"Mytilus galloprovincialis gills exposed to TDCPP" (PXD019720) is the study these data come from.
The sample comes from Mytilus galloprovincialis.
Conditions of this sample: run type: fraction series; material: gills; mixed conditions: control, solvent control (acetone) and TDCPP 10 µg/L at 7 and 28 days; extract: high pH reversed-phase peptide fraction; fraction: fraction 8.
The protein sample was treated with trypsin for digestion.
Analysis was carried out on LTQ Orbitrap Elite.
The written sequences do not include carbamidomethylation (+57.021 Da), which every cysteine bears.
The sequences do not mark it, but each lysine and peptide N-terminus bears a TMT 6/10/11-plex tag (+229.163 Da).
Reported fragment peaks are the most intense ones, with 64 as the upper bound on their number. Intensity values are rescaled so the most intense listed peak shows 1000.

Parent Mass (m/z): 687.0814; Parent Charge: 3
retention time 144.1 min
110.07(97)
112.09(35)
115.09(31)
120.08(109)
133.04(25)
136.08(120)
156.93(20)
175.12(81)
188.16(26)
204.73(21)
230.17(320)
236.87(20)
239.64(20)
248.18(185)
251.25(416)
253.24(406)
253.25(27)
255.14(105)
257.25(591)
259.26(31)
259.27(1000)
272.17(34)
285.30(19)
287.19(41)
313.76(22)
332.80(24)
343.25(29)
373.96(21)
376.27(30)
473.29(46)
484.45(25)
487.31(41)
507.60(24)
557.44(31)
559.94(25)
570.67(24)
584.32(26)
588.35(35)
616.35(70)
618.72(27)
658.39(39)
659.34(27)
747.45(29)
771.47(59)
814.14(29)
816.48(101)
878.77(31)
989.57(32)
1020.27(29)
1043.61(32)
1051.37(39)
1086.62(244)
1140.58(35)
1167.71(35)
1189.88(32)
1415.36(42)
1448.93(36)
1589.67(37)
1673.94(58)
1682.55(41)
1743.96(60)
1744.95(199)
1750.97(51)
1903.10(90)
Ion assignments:
ion	m/z
y1 +R	175.12
y2 +P	272.17
y6	658.39
y7 +L	771.47
y9 +AF	989.57
y10 +P	1086.62
b1 +G	287.19
b3 +IS	487.31
b4 +E	616.35
y2-NH3	255.14
a4	588.35
imm R-NH3	112.09
imm F	120.08
intact tag	230.17
Best candidate: GISEKPAFLATLTPR
Posterior probability: 99%
Modifications: only the fixed ones; Chemical formula: C89[13C]8H161N21[15N]2O25; Monoisotopic mass: 2058.2243 Da; Share of listed intensity explained: 22%; Bond coverage: 9 of 14; Precursor neutral mass: 2058.222 Da; Residues whose order the peaks leave open: I2-S3, A7-F8, A10-T13